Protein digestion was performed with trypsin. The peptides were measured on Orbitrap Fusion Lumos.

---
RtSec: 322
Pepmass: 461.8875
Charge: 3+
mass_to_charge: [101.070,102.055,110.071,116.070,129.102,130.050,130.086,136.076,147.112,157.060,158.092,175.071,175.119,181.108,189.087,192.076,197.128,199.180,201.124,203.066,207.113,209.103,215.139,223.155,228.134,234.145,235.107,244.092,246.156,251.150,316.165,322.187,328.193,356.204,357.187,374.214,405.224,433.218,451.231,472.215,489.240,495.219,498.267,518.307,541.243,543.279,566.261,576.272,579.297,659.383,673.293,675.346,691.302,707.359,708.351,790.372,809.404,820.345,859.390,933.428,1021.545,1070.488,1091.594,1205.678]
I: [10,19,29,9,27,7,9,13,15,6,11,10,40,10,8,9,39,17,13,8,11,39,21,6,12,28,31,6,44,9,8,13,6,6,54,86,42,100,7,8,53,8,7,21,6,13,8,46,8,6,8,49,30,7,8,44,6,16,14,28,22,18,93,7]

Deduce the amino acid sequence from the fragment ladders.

The precursor at m/z 461.8875, charge 3+, has a neutral mass of 1382.641 Da.

We read the y series from the C-terminus, starting from water plus a proton (19.018):
y1 175.119: +156.101 = R
y2 246.156: +71.037 = A
y3 374.214: +128.058 = Q
y4 489.240: +115.026 = D
y5 576.272: +87.032 = S
y6 691.302: +115.030 = D
y7 820.345: +129.043 = E
y8 933.428: +113.083 = L/I
y9 1070.488: +137.060 = H
Mass difference, last y ion to MH+: 313.16 = a stretch that the mass alone does not identify

These singly charged ions give only part of the sequence: [gap 313.16]HLEDSDQAR. Leu and Ile weigh the same, so both are written L.

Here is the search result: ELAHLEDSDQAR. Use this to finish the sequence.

The gap of 313.16 is ELA, calculated 313.164.
Calculated mass 1382.643 Da; observed 1382.641 Da.

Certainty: 99%
Fragment ions: immonium Q 101.070, a1 102.055, immonium H 110.071, y1-NH3 158.092, internal DS-CO 175.071, y1 175.119, internal AH-CO 181.108, internal DS 203.066, internal AH 209.103, a2 215.139, internal HL-CO 223.155, internal DQ 244.092, y2 246.156, internal HL 251.150, internal LAH 322.187, y3-H2O 356.204, y3-NH3 357.187, y3 374.214, b4-H2O 433.218, b4 451.231, y4-NH3 472.215, y4 489.240, internal HLED 495.219, y5 576.272, y6-H2O 673.293, b6-H2O 675.346, y6 691.302, b7-H2O 790.372, y7 820.345, y8 933.428, y9 1070.488